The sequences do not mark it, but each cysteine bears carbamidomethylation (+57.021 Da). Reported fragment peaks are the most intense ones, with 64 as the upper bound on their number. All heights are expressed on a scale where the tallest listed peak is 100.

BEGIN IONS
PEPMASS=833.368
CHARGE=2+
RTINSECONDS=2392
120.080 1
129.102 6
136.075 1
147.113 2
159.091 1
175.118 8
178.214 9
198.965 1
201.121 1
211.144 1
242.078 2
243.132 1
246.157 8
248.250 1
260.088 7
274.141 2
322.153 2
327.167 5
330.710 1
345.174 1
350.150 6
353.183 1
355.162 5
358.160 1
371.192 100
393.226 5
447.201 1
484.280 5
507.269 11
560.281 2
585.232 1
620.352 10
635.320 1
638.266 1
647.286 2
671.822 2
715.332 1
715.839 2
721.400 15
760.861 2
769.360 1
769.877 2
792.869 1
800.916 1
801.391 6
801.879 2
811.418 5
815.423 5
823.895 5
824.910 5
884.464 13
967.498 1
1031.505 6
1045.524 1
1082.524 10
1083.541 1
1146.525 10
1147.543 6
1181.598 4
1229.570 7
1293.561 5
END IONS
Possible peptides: {"GDSLM[Oxidation]DM[Oxidation]YTLNFAR": "firm, 99%"}
Modifications: oxidation on M5 and oxidation on M7 | Elemental formula: C70H108N18O25S2 | Theoretical neutral mass: 1664.7174 Da | Share of listed intensity explained: 40% | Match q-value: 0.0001
Fragment ions: {"120.080": "Imm-F", "136.075": "Imm-Y", "175.118": "y1", "242.078": "b3-H2O", "246.157": "y2", "260.088": "b3", "355.162": "b4-H2O", "393.226": "y3", "507.269": "y4", "620.352": "y5", "647.286": "y10++", "721.400": "y6", "884.464": "y7", "967.498": "y8-CH4SO", "1031.505": "y8", "1082.524": "y9-CH4SO", "1083.541": "y9-CH4SO isotope", "1146.525": "y9", "1147.543": "y9 isotope", "1229.570": "y10-CH4SO", "1293.561": "y10"}

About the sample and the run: Sample conditions: run type: standard; material: synthetic tryptic peptide pool. Spectra were recorded on Orbitrap Fusion ETD using HCD fragmentation. Sample: chemically synthesised peptides.